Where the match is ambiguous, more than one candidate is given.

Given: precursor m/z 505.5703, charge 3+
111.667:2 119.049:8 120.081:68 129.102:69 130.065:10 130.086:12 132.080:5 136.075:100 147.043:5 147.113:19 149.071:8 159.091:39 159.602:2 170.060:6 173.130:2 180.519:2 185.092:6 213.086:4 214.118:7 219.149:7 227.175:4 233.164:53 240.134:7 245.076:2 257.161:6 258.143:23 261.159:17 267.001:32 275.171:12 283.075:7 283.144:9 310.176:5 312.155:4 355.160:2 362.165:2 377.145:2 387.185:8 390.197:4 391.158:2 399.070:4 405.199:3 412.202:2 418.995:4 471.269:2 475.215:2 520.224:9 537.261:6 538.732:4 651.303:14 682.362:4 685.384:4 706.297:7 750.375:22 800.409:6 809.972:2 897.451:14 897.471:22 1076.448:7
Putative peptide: YFKPSWWDEEK 99%
Modifications: none | Monoisotopic mass: 1513.6878 Da | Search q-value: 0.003 | Source protein: asparagine synthase (glutamine-hydrolyzing) (DASC09_063260, A0AAV5QWQ5) | Protein positions: 191-201 | Measured neutral mass: 1513.689 Da | Residues the ladder does not order: Y1-K3, P4-S5
Matched peaks: 120.081 (immonium F), 129.102 (y1-H2O), 130.065 (y2-NH3++), 130.086 (y1-NH3), 136.075 (immonium Y), 147.113 (y1), 159.091 (immonium W), 185.092 (internal-PS), 245.076 (internal-DE), 258.143 (y2-H2O), 283.144 (a2), 312.155 (b5++), 387.185 (y3-H2O), 405.199 (y3), 520.224 (y4), 538.732 (y8++), 706.297 (y5), 1076.448 (y8)

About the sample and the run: The protease here was trypsin. The mass spectrometer used for acquisition was Q Exactive. The peak lists were processed by MaxQuant, which moves fragments of known charge to their 1+ m/z.